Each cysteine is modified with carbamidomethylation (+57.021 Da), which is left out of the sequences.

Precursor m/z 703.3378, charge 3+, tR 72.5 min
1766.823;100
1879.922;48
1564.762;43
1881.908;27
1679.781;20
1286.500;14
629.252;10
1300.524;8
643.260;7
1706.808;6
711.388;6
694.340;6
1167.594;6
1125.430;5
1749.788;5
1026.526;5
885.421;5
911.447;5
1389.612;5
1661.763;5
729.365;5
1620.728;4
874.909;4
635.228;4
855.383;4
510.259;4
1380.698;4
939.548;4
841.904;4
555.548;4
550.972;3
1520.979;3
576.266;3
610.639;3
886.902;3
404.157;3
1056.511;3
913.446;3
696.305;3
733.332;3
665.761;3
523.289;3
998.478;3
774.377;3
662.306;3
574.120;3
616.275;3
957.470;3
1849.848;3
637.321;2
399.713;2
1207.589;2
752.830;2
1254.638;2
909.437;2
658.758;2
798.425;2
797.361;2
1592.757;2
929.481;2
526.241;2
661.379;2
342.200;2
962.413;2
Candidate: DLISDWRAPLSCGNYNVK (prob. 99%)
Calculated monoisotopic mass: 2107.0157 Da
Error: -11.4 ppm
Backbone bonds with an ion: 11 of 17
Annotated peaks: 342.20 b3, 523.29 y4, 526.24 b5-H2O, 576.27 y10++, 637.32 y5, 694.34 y6, 774.38 y13-NH3++, 874.91 b15++, 929.48 a8, 957.47 b8, 1167.59 b10, 1254.64 b11, 1564.76 y13, 1661.76 y14-H2O, 1679.78 y14, 1749.79 y15-NH3, 1766.82 y15, 1879.92 y16

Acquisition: Proteins were proteolysed with trypsin. Acquisition instrument: timsTOF Pro.